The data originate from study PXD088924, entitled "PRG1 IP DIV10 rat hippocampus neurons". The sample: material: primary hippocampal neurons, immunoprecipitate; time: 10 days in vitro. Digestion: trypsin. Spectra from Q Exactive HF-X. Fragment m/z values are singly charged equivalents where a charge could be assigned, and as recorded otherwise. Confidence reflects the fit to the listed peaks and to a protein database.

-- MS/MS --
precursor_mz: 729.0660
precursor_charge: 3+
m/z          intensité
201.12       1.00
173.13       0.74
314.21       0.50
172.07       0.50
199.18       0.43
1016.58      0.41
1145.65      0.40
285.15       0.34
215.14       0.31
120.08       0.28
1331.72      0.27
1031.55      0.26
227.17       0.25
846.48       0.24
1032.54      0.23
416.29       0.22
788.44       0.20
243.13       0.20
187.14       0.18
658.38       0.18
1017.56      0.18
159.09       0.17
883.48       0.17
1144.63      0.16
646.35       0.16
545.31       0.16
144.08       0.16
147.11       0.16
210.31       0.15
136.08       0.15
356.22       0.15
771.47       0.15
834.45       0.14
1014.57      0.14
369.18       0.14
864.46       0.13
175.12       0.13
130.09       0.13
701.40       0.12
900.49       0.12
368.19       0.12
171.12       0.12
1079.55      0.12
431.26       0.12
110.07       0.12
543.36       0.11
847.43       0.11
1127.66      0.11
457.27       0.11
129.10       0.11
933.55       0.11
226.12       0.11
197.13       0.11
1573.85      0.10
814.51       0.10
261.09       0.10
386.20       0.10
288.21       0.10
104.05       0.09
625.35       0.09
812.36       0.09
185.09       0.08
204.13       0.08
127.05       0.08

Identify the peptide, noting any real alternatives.
- NGLTLIELWEGLTVDDIRK (prob. 99%)

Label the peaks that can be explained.
129.10 → y1-H2O
130.09 → y1-NH3
144.08 → a2
147.11 → y1
159.09 → immonium W
172.07 → b2
285.15 → b3
314.21 → internal-LTV
356.22 → internal-LIE
368.19 → b4-H2O
386.20 → b4
416.29 → y3
646.35 → y5
846.48 → y7
900.49 → y15^2
1016.58 → y9
1573.85 → y13